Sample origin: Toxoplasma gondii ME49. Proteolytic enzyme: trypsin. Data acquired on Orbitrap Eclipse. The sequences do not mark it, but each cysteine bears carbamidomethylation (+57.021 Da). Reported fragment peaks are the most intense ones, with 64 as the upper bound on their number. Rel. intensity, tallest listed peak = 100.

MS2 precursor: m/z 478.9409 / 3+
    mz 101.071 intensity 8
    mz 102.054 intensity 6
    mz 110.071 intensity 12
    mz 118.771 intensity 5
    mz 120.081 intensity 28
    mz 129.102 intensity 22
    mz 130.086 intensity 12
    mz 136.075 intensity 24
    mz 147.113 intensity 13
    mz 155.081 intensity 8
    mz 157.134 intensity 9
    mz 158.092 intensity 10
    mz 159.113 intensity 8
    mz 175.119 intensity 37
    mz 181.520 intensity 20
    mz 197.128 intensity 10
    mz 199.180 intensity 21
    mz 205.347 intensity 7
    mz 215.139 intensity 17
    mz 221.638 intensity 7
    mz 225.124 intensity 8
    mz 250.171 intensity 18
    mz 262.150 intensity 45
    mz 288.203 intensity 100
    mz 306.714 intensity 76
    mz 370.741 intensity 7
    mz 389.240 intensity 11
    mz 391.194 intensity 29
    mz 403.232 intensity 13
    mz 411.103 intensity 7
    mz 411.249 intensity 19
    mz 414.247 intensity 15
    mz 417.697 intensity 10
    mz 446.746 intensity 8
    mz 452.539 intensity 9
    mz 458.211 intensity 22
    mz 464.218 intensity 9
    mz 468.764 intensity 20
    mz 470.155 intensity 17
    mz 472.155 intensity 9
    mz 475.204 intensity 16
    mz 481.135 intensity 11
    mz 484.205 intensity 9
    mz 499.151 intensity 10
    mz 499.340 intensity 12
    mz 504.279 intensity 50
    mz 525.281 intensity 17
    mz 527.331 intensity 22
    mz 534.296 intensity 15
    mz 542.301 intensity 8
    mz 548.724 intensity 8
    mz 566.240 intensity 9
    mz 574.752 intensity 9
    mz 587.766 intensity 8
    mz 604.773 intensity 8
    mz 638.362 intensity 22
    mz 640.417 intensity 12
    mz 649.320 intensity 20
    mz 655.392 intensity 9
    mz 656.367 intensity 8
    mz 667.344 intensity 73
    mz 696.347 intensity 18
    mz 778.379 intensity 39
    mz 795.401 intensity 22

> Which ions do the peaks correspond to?
y1 +R (175.119); y2 +S (262.150); y3 +E (391.194); y4 +L (504.279); y5 +Y (667.344); y6 +Q (795.401); b3 +RKE (414.247); b4 +I (527.331); b5 +L (640.417); y1-NH3 (158.092); y6-NH3 (778.379); a4 (499.340); immonium Q (101.071); immonium E (102.054); immonium Y (136.075)

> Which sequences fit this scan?
RKEILQYLESR - 99%

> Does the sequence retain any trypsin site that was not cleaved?
2: after R1 and K2.

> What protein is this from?
SnoRNA binding domain-containing protein (TGME49_244100, A0A125YM09), residues 243 to 253.

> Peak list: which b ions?
b3, b4 and b5.